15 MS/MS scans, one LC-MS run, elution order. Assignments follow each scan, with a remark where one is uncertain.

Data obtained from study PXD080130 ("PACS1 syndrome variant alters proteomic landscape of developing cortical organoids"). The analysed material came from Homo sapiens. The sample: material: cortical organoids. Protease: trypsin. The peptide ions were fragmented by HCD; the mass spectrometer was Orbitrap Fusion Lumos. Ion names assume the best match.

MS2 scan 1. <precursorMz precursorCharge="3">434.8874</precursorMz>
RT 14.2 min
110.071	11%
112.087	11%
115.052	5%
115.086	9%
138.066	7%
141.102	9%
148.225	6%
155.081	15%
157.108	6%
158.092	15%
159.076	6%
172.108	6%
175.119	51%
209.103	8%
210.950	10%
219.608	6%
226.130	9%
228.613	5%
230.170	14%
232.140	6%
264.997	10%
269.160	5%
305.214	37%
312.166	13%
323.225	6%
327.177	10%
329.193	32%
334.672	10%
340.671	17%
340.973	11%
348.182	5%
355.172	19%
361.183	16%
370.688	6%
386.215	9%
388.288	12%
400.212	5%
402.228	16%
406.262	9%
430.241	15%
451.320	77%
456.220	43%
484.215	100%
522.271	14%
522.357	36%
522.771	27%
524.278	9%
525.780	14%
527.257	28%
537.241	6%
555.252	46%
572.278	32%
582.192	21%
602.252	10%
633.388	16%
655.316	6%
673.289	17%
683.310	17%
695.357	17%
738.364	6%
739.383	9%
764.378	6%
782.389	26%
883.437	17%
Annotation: y1+ +R 175.119 | y2+ +G 232.140 | y3+ +P 329.193 | y4+ +T 430.241 | b1+ +(+304.21)-T 406.262 | y1-H2O+ 157.108 | y1-NH3+ 158.092 | y3-NH3+ 312.166 | y8-H3PO4++ 400.212 | b2-H2O+ 555.252 | b7-H2O++ 527.257 | parent-H3PO4+++ 402.228 | R-NH3 immonium 112.087 | cleaved tag 305.214
Call: (+304.21)-TS(+79.97)GSRTPGR - 0.75 or (+304.21)-TSGS(+79.97)RTPGR - 0.20

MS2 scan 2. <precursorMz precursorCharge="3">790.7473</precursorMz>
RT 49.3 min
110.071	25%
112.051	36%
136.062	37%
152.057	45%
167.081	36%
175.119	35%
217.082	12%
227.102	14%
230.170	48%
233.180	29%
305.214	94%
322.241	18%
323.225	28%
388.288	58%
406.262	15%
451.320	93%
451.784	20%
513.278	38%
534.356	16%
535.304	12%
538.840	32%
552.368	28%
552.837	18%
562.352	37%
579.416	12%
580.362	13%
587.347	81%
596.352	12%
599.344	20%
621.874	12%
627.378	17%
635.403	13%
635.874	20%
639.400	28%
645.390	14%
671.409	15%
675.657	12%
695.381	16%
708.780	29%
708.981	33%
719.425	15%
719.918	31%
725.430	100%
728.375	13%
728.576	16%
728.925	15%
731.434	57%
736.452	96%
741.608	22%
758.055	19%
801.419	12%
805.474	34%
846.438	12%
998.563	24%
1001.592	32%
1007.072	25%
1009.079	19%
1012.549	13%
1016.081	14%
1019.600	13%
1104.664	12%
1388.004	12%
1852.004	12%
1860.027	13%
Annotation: y1+ +K(+304.21) 451.320 | y2+ +T 552.368 | y3+ +S 639.400 | y4+ +P 736.452 | b1+ +(+304.21)-T 406.262 | b2+ +E 535.304 | b4+ +K(+304.21)H 1104.664 | b4++ 552.837 | y2-H2O+ 534.356 | y4-NH3+ 719.425 | y5-H3PO4+ 805.474 | y7-H3PO4+ 1001.592 | b5-H3PO4++ 587.347 | b6-H3PO4++ 635.874 | H immonium 110.071 | cleaved tag 305.214
Call: (+304.21)-TEK(+304.21)HS(+79.97)PVS(+79.97)PSTK(+304.21) - 0.99
Modified residues: a TMTpro tag on the N-terminus, a TMTpro tag on K3, phosphorylation on S5, phosphorylation on S8 and a TMTpro tag on K12; Calculated monoisotopic mass: 2369.2215 Da

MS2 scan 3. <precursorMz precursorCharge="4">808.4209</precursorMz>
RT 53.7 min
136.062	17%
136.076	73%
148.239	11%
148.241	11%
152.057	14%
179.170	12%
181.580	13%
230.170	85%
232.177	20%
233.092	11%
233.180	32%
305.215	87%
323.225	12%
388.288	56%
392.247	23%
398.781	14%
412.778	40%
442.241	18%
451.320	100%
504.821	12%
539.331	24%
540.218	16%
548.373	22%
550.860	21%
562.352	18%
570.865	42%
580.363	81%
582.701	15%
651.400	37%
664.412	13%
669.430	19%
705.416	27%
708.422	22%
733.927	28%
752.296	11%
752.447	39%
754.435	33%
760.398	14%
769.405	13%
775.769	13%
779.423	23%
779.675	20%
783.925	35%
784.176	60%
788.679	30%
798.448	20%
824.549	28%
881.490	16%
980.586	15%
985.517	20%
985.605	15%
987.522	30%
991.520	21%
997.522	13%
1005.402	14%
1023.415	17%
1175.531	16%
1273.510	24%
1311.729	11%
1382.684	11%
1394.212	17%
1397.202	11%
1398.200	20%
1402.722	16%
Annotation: y1+ +K(+304.21) 451.320 | y2+ +E 580.363 | y3+ +Q 708.422 | y4++ +K(+304.21) 570.865 | y7++ +PGD 705.416 | y8++ +G 733.927 | y9++ +E 798.448 | b1+ +(+304.21)-S 392.247 | b2+ +K(+304.21) 824.549 | b2++ 412.778 | b4++ +PS 504.821 | y2-H2O+ 562.352 | b5-H3PO4++ 539.331 | b9-H3PO4++ 769.405 | parent-H3PO4++++ 783.925 | cleaved tag 305.215 | parent-H3PO4++++ isotope 784.176
Call: (+304.21)-SK(+304.21)PSS(+79.97)SEEDEGPGDK(+304.21)QEK(+304.21) - 0.85 or (+304.21)-SK(+304.21)PSSS(+79.97)EEDEGPGDK(+304.21)QEK(+304.21) - 0.10 or (+304.21)-SK(+304.21)PS(+79.97)SSEEDEGPGDK(+304.21)QEK(+304.21) - 0.05
Modified residues: a TMTpro tag on the N-terminus, a TMTpro tag on K2, phosphorylation on S5, a TMTpro tag on K15 and a TMTpro tag on K18; Calculated monoisotopic mass: 3229.6498 Da

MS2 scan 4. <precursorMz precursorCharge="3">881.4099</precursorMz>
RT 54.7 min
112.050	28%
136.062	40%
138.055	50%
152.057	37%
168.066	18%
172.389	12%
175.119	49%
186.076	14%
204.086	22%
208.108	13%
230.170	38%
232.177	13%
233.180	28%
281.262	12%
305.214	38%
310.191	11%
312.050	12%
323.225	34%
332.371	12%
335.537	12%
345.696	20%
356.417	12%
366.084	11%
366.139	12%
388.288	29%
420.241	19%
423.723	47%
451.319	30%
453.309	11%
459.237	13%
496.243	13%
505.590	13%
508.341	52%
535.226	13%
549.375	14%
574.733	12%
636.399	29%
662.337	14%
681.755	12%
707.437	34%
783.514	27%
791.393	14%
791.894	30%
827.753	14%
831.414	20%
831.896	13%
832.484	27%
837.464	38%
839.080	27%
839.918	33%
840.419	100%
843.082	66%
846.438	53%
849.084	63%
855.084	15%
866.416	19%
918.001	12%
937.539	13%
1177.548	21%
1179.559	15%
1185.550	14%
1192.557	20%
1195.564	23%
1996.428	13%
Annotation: y1+ +K(+304.21) 451.319 | y2+ +G 508.341 | y3+ +Q 636.399 | y4+ +A 707.437 | b1+ +(+304.21)-D 420.241 | b4++ +GGR 345.696 | y3-NH3++ 310.191 | y6-CH4SO+ 937.539 | b6-H3PO4+ 846.438 | b6-H3PO4++ 423.723 | cleaved tag 305.214
Call: (+304.21)-DGGRSS(+79.97)PGGQDEGGFM(+15.99)AQGK(+304.21) - 0.75 or (+304.21)-DGGRS(+79.97)SPGGQDEGGFM(+15.99)AQGK(+304.21) - 0.10

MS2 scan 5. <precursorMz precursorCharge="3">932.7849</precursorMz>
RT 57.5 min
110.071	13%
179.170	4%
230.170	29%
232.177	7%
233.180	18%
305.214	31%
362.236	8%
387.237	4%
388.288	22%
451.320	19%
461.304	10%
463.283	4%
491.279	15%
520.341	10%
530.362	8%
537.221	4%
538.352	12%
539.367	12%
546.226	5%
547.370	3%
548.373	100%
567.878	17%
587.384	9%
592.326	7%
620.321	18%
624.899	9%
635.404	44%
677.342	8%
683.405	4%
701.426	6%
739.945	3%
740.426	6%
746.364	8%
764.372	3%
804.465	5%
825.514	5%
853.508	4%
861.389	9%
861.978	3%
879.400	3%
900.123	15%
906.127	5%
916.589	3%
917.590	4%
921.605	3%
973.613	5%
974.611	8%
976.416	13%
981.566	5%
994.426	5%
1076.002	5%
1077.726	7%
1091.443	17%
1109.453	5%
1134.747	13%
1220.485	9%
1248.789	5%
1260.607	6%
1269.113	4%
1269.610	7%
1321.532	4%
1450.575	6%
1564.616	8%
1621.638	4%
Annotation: y1+ +K(+304.21) 451.320 | y2+ +P 548.373 | y4+ +PK(+304.21) 1077.726 | y4++ 539.367 | y5+ +G 1134.747 | y5++ 567.878 | y6+ +N 1248.789 | y6++ 624.899 | y8++ +TE 739.945 | y9++ +E 804.465 | y10++ +D 861.978 | b1+ +(+304.21)-G 362.236 | b2+ +E 491.279 | b3+ +E 620.321 | b4+ +G 677.342 | y2-H2O+ 530.362 | b5-H3PO4+ 746.364 | b6-H3PO4+ 861.389 | b7-H3PO4+ 976.416 | b8-H3PO4+ 1091.443 | b9-H3PO4+ 1220.485 | b10-H3PO4+ 1321.532 | b11-H3PO4+ 1450.575 | b12-H3PO4+ 1564.616 | b13-H3PO4+ 1621.638 | b15-H3PO4++ 1076.002 | a2+ 463.283 | a3+ 592.326 | parent-H3PO4+++ 900.123 | internal GPK(+304.21) 587.384 | internal NGPK(+304.21) 701.426 | cleaved tag 305.214
Call: (+304.21)-GEEGS(+79.97)DDDETENGPK(+304.21)PK(+304.21) - 0.98
Modified residues: a TMTpro tag on the N-terminus, phosphorylation on S5, a TMTpro tag on K15 and a TMTpro tag on K17; Calculated monoisotopic mass: 2795.3320 Da

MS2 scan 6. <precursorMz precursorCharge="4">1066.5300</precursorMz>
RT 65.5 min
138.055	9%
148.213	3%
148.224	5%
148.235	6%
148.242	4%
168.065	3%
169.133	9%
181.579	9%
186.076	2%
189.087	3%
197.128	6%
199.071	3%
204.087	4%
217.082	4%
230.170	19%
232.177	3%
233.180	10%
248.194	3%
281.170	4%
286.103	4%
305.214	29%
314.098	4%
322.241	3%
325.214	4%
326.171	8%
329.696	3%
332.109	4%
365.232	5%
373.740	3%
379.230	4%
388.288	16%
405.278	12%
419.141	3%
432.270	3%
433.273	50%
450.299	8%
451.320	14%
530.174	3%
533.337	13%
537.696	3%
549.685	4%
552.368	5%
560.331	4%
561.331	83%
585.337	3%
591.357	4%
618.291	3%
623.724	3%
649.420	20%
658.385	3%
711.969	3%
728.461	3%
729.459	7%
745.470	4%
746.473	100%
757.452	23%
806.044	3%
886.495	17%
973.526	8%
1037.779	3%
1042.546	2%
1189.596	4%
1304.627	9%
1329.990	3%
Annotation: y1+ +K(+304.21) 451.320 | y2+ +T 552.368 | y3+ +P 649.420 | y3++ 325.214 | y4+ +P 746.473 | y4++ 373.740 | y6++ +K(+304.21)K(+304.21) 806.044 | y6+++ 537.696 | y8+++ +EE 623.724 | b1+ +(+304.21)-Q 433.273 | b2+ +Q 561.331 | b3+ +P 658.385 | b4+ +V 757.452 | b5+ +E 886.495 | b6+ +S 973.526 | b8+ +SE 1189.596 | b9+ +D 1304.627 | y4-H2O+ 728.461 | b7-H2O+ 1042.546 | a1+ 405.278 | a2+ 533.337 | a4+ 729.459 | internal PV-CO 169.133 | internal ES-CO 189.087 | internal PV 197.128 | internal ES-H2O 199.071 | internal ES 217.082 | internal SED-H2O 314.098 | internal PVE 326.171 | internal SED 332.109 | internal SSED 419.141 | cleaved tag 305.214
Call: (+304.21)-QQPVESSEDSS(+79.97)DESDSSSEEEK(+304.21)K(+304.21)PPTK(+304.21) - 0.20 or (+304.21)-QQPVESSEDSSDES(+79.97)DSSSEEEK(+304.21)K(+304.21)PPTK(+304.21) - 0.20 or (+304.21)-QQPVESSEDSSDESDS(+79.97)SSEEEK(+304.21)K(+304.21)PPTK(+304.21) - 0.15 or (+304.21)-QQPVESSEDS(+79.97)SDESDSSSEEEK(+304.21)K(+304.21)PPTK(+304.21) - 0.15

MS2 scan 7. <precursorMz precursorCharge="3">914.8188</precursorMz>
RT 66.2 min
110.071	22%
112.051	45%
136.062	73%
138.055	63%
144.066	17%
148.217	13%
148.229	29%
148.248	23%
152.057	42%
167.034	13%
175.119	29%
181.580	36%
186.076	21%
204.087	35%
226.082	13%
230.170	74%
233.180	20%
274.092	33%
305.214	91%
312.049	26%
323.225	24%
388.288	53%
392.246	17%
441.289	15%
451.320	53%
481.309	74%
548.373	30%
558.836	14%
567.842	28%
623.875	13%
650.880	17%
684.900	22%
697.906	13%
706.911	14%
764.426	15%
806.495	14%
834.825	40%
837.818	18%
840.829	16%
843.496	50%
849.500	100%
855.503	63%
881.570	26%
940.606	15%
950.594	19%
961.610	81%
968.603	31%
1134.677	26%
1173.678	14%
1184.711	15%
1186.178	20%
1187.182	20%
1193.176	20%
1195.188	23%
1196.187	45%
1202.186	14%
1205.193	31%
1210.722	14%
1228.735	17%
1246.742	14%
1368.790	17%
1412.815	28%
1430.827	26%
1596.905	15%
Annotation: y1+ +K(+304.21) 451.320 | y6+ 961.610 | y6++ 481.309 | y9+ +PTS 1246.742 | y9++ 623.875 | b1+ +(+304.21)-S 392.246 | b3+ +GK(+304.21) 881.570 | b3++ 441.289 | b4+ +S 968.603 | y9-H2O+ 1228.735 | y11-H3PO4+ 1412.815 | y11-H3PO4++ 706.911 | b4-H2O+ 950.594 | b6-H3PO4+ 1134.677 | b6-H3PO4++ 567.842 | a4+ 940.606 | cleaved tag 305.214
Call: (+304.21)-SGK(+304.21)SPS(+79.97)PS(+79.97)PTSPGSLRK(+304.21) - 0.80 or (+304.21)-SGK(+304.21)S(+79.97)PSPS(+79.97)PTSPGSLRK(+304.21) - 0.05

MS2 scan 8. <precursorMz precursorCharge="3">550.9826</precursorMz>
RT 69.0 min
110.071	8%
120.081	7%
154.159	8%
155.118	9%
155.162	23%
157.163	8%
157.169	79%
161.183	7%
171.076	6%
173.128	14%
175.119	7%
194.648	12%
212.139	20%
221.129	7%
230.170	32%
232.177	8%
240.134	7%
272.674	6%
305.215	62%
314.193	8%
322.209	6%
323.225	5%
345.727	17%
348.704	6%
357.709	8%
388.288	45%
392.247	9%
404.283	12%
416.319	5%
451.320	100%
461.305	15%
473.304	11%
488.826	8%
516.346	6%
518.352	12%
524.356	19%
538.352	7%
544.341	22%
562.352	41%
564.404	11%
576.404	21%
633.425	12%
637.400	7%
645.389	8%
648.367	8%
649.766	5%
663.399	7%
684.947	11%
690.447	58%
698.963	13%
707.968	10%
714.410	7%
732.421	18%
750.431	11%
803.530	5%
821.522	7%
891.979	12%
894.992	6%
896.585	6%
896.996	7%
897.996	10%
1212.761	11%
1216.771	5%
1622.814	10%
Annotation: y1+ +K(+304.21) 451.320 | y2+ +L 564.404 | b1+ +(+304.21)-V 404.283 | b3+ +AS 562.352 | b4+ +T 663.399 | b3-H2O+ 544.341 | b4-H2O+ 645.389 | cleaved tag 305.215
Call: (+304.21)-VASTTAT(+79.97)ALK(+304.21) - 0.50 or (+304.21)-VASTT(+79.97)ATALK(+304.21) - 0.45

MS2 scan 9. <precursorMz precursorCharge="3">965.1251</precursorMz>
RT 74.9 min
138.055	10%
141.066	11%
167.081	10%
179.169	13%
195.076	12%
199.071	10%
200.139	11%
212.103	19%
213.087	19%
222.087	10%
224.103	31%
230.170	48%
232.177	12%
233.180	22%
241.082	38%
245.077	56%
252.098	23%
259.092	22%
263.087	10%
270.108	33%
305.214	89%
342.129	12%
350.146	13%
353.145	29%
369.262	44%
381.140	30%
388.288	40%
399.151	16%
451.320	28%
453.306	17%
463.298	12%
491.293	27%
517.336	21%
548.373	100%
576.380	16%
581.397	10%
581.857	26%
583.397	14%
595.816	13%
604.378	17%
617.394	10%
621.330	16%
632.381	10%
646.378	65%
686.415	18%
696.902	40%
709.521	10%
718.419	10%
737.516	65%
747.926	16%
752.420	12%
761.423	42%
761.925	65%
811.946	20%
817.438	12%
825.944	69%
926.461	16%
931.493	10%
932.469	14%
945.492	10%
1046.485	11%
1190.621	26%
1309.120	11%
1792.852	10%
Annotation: y1+ +K(+304.21) 451.320 | y2+ +P 548.373 | b1+ +(+304.21)-W 491.293 | b2+ +L 604.378 | b3+ +N 718.419 | b8+ 1190.621 | b8++ 595.816 | b14+ 1792.852 | b17++ +QNG 1046.485 | y3-H3PO4+ 617.394 | a1+ 463.298 | a2+ 576.380 | parent-H3PO4+++ 932.469 | cleaved tag 305.214
Call: (+304.21)-WLNSGRGDEASEEGQNGSS(+79.97)PK(+304.21) - 0.85 or (+304.21)-WLNSGRGDEASEEGQNGS(+79.97)SPK(+304.21) - 0.05
Modified residues: a TMTpro tag on the N-terminus, phosphorylation on S19 and a TMTpro tag on K21; Calculated monoisotopic mass: 2892.3536 Da

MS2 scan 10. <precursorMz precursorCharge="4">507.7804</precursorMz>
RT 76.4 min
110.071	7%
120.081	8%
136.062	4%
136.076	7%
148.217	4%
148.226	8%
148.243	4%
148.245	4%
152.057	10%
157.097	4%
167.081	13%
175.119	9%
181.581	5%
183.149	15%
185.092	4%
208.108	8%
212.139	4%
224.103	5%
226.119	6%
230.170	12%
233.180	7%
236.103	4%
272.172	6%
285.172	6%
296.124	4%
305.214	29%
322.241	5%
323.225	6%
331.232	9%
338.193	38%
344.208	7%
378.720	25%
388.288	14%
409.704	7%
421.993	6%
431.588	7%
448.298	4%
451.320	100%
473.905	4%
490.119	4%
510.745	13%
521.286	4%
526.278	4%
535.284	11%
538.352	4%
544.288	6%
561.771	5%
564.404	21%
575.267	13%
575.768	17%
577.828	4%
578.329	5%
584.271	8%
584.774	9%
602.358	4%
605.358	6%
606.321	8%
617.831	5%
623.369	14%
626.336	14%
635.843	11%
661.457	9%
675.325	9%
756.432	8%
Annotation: y1+ +K(+304.21) 451.320 | y2+ +I 564.404 | y3+ +P 661.457 | y3++ 331.232 | b3++ +(+304.21)-RPE 344.208 | b7++ 584.271 | b4-H3PO4+ 756.432 | b4-H3PO4++ 378.720 | b6-H2O++ 510.745 | b7-H3PO4++ 535.284 | b7-H2O++ 575.267 | b9-H2O++ 675.325 | cleaved tag 305.214 | b7-H2O++ isotope 575.768 | b7++ isotope 584.774
Call: (+304.21)-RPES(+79.97)PSEISPIK(+304.21) - 0.98
Modified residues: a TMTpro tag on the N-terminus, phosphorylation on S4 and a TMTpro tag on K12; Calculated monoisotopic mass: 2027.0950 Da

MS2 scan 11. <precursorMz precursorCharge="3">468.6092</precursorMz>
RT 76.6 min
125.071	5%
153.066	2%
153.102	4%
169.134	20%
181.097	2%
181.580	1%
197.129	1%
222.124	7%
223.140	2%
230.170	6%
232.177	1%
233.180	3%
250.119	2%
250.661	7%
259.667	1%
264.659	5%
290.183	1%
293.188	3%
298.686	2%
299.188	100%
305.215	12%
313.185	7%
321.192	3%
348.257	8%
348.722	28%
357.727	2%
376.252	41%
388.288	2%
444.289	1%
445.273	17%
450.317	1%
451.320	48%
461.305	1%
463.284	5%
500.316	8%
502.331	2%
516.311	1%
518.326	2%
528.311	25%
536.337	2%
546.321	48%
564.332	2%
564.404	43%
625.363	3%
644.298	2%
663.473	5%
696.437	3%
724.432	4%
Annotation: y1+ +K(+304.21) 451.320 | y2+ +L 564.404 | y3+ +V 663.473 | b1+ +(+304.21)-A 376.252 | b2+ +S 463.284 | b3+ +T(+79.97) 644.298 | b2-H2O+ 445.273 | b3-H3PO4+ 546.321 | a1+ 348.257 | internal PV-CO 169.134 | internal PV 197.129 | cleaved tag 305.215
Call: (+304.21)-AST(+79.97)PVLK(+304.21) - 0.95
Modified residues: a TMTpro tag on the N-terminus, phosphorylation on T3 and a TMTpro tag on K7; Calculated monoisotopic mass: 1402.8082 Da

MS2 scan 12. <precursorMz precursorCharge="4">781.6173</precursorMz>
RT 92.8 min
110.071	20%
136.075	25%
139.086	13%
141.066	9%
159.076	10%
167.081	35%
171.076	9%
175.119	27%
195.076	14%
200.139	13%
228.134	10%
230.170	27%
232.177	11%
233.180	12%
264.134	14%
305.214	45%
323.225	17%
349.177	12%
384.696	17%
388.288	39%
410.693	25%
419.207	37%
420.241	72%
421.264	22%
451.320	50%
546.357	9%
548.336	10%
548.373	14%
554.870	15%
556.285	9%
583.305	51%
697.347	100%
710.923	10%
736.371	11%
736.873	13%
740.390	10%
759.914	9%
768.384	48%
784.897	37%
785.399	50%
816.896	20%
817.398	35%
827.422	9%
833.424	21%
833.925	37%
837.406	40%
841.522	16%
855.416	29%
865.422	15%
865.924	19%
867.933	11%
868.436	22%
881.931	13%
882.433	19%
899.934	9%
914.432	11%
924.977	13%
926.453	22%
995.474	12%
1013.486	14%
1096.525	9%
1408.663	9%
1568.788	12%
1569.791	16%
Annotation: y1+ +R 175.119 | y4+ +K(+304.21)FS 841.522 | y4++ 421.264 | y11++ 816.896 | y12++ +P 865.422 | b1+ +(+304.21)-D 420.241 | b2+ +Y 583.305 | b3+ +N 697.347 | b4+ +A 768.384 | b5+ +S 855.416 | b6+ +A 926.453 | b7+ +S 1013.486 | y11-CH4SO+ 1568.788 | y11-CH4SO++ 784.897 | y12-CH4SO++ 833.424 | y13-H3PO4++ 899.934 | b5-H2O+ 837.406 | b7-H2O+ 995.474 | b8-H2O+ 1096.525 | a4+ 740.390 | a5+ 827.422 | Y immonium 136.075 | cleaved tag 305.214 | y11-CH4SO++ isotope 785.399 | y11++ isotope 817.398 | y12-CH4SO++ isotope 833.925 | y12++ isotope 865.924 | y11-CH4SO+ isotope 1569.791
Call: (+304.21)-DYNASASTIS(+79.97)PPSSM(+15.99)EEDK(+304.21)FSR - 0.98
Modified residues: a TMTpro tag on the N-terminus, phosphorylation on S10, oxidation on M15 and a TMTpro tag on K19; Calculated monoisotopic mass: 3122.4401 Da

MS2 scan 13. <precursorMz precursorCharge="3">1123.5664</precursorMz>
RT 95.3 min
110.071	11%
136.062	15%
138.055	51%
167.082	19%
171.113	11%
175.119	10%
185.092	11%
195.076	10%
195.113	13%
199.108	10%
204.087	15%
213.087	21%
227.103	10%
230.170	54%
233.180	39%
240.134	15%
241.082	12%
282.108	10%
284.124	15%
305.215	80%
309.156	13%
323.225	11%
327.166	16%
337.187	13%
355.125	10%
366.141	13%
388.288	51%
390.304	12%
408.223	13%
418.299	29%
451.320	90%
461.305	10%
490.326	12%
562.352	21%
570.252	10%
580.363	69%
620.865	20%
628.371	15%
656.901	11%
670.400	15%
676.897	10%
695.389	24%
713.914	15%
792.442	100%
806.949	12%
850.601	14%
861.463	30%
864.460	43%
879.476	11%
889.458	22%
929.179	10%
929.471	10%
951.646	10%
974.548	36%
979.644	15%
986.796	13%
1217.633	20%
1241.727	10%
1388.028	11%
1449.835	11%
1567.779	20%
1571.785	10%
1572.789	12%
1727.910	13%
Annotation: y1+ +K(+304.21) 451.320 | y2+ +E 580.363 | y3+ +D 695.389 | y4+ +P 792.442 | b1+ +(+304.21)-L 418.299 | b2+ +K(+304.21) 850.601 | b3+ +E 979.644 | b3++ 490.326 | b5++ +TC(+57.02) 620.865 | b6++ +V 670.400 | b7++ +S 713.914 | b9++ +GE 806.949 | b10+ +D 1727.910 | b10++ 864.460 | y2-H2O+ 562.352 | y5-H3PO4+ 861.463 | y6-H3PO4+ 974.548 | y9-H3PO4+ 1217.633 | a1+ 390.304 | a3+ 951.646 | internal PT-CO 171.113 | internal DP-CO 185.092 | internal PT 199.108 | internal DP 213.087 | internal PTQ-H2O 309.156 | internal PTQ 327.166 | internal PTQGAD 570.252 | cleaved tag 305.215
Call: (+304.21)-LK(+304.21)ETC(+57.02)VSGEDPTQGADLS(+79.97)PDEK(+304.21) - 0.99
Modified residues: a TMTpro tag on the N-terminus, a TMTpro tag on K2, carbamidomethylation on C5, phosphorylation on S18 and a TMTpro tag on K22; Calculated monoisotopic mass: 3367.6676 Da

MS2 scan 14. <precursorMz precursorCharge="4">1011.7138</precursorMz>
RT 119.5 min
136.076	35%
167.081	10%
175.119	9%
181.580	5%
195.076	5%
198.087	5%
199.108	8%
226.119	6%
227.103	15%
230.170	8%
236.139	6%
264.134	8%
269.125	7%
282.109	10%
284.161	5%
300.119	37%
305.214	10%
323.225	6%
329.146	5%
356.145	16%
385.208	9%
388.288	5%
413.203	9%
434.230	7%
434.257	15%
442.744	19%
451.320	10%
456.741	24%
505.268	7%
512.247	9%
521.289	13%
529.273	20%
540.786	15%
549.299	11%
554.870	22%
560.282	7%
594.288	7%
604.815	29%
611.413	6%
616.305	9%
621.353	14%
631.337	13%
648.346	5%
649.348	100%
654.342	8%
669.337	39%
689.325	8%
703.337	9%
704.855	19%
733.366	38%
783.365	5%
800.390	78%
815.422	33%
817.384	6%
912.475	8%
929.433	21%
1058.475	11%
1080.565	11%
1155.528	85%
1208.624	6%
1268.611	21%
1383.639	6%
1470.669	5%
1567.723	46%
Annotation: y1+ +R 175.119 | y4+ +PQE 529.273 | y5+ +S 616.305 | y6+ +S 703.337 | y7+ +P 800.390 | y8+ +E 929.433 | y9+ +E 1058.475 | y10+ +P 1155.528 | y11+ +L 1268.611 | y12+ +D 1383.639 | y13+ +S 1470.669 | y14+ +P 1567.723 | b1+ +(+304.21)-E 434.257 | b2+ +S 521.289 | b3+ +Q 649.348 | y4-NH3+ 512.247 | y7-NH3+ 783.365 | b3-H2O+ 631.337 | b5-H3PO4+ 815.422 | b6-H3PO4+ 912.475 | b8-H3PO4+ 1080.565 | b9-H3PO4+ 1208.624 | a3+ 621.353 | internal PE-CO 199.108 | internal QP 226.119 | internal PE 227.103 | internal PSD-H2O 282.109 | internal PSD 300.119 | internal AQE 329.146 | internal PEE 356.145 | internal PSDL 413.203 | internal PPAQEA 594.288 | Y immonium 136.076 | cleaved tag 305.214
Call: (+304.21)-ESQPS(+79.97)PPAQEAGYSTLAQSYPSDLPEEPSSPQER - 0.99
Modified residues: a TMTpro tag on the N-terminus and phosphorylation on S5; Calculated monoisotopic mass: 4042.8282 Da

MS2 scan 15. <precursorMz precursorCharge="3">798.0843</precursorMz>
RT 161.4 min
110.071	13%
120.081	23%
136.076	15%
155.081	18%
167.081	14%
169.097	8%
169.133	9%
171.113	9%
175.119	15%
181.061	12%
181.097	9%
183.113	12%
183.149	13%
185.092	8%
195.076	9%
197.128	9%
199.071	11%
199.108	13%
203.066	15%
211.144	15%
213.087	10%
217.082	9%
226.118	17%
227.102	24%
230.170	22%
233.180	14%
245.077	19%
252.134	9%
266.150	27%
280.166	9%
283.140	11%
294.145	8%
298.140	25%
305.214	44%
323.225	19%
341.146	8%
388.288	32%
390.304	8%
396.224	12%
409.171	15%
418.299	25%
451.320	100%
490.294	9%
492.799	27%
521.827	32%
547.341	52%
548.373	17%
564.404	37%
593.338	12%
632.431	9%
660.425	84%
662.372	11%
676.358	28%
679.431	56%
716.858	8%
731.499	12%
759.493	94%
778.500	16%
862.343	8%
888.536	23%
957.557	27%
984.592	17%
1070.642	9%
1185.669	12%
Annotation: y1+ +K(+304.21) 451.320 | y2+ +L 564.404 | y3+ +D 679.431 | y4+ +V 778.500 | b1+ +(+304.21)-L 418.299 | b2+ +E 547.341 | b3+ +L 660.425 | b4+ +V 759.493 | b5+ +E 888.536 | b6-H3PO4+ 957.557 | b7-H3PO4+ 1070.642 | b8-H3PO4+ 1185.669 | a1+ 390.304 | a3+ 632.431 | a4+ 731.499 | internal DS 203.066 | internal DE-CO 217.082 | internal DE 245.077 | cleaved tag 305.214
Call: (+304.21)-LELVES(+79.97)LDSDEVDLK(+304.21) - 0.98
Modified residues: a TMTpro tag on the N-terminus, phosphorylation on S6 and a TMTpro tag on K15; Calculated monoisotopic mass: 2391.2319 Da